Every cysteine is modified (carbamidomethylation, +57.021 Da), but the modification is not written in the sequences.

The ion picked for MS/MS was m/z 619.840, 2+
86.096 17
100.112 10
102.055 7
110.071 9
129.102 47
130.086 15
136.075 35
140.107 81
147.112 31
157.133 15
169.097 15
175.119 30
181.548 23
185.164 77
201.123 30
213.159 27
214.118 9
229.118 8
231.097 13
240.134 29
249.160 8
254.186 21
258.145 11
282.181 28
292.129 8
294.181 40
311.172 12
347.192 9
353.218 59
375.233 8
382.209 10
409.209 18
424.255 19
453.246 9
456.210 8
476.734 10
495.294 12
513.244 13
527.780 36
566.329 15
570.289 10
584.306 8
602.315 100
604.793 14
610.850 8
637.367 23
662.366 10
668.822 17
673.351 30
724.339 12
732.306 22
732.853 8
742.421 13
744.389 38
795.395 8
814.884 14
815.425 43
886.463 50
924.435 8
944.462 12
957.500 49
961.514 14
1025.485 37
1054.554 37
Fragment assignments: 102.055 Imm-E; 129.102 y1-H2O; 130.086 y1-NH3; 147.112 y1; 157.133 a1; 169.097 internal-PA; 214.118 internal-AAA; 240.134 internal-PAA; 254.186 a2; 258.145 y2-H2O; 282.181 b2; 311.172 internal-PAAA; 347.192 y3; 353.218 b3; 382.209 internal-PAAAA; 424.255 b4; 453.246 internal-PAAAAA; 456.210 internal-PGTAE; 495.294 b5; 527.780 y12^2+; 566.329 b6; 584.306 y6-H2O; 602.315 y6; 637.367 b7; 673.351 y7; 744.389 y8; 815.425 y9; 886.463 y10; 957.500 y11; 1054.554 y12
First choice: K(prop)PAAAAAPGTAEK
Match confidence: fairly confident, 90%
Modifications: propionylation on K1; Chemical formula: C54H91N15O18; Theoretical neutral mass: 1237.6667 Da; Intensity explained: 54%; Source protein: Serpin H1 (SERPINH1, P50454); Order taken from the database: P8-T10, A11-E12

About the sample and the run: Species listed for the study: Escherichia coli and Homo sapiens. Experimental condition: strain: A549; material: cells; treatment: 4% formaldehyde fixation; dose: 1 mM labeling reagent; time: 30 min labeling; medium: Ham's F-12K with 10% FBS. Peptides were generated by digestion with trypsin. Spectra were recorded on Orbitrap Eclipse using HCD fragmentation.